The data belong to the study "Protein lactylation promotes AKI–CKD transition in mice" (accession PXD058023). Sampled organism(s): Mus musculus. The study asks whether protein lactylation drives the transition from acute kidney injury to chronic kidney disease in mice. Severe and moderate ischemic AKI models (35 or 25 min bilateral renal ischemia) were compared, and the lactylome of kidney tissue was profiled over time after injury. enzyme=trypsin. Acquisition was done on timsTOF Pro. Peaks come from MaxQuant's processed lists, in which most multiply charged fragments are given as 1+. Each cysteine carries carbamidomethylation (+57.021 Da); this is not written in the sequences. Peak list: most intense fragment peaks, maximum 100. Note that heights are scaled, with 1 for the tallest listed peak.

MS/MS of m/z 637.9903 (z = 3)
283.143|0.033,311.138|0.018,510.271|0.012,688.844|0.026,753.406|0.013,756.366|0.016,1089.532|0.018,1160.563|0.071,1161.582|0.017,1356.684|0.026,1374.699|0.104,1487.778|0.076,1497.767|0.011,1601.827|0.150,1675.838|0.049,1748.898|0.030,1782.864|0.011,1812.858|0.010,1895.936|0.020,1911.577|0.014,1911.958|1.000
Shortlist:
- YFNIK[+86.0368]ASFVDEHTVR, probable
PTMs: hydroxyisobutyrylation on K5
Elemental formula: C88H130N22O26
Precursor error: -1.9 ppm
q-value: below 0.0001
Protein: Thioredoxin reductase 2, mitochondrial (Txnrd2, Q9JLT4)
Protein positions: 154-168
Species: Mus musculus
Neutral mass: 1910.949 Da
Order taken from the database: S7-V9, D10-R15
Peak assignments: 756.366 [y6]; 1089.532 [y9]; 1160.563 [y10]; 1374.699 [y11]; 1487.778 [y12]; 1601.827 [y13]; 1748.898 [y14]; 311.138 [b2]; 1356.684 [y11-H2O]; 283.143 [a2]; 1911.958 [p]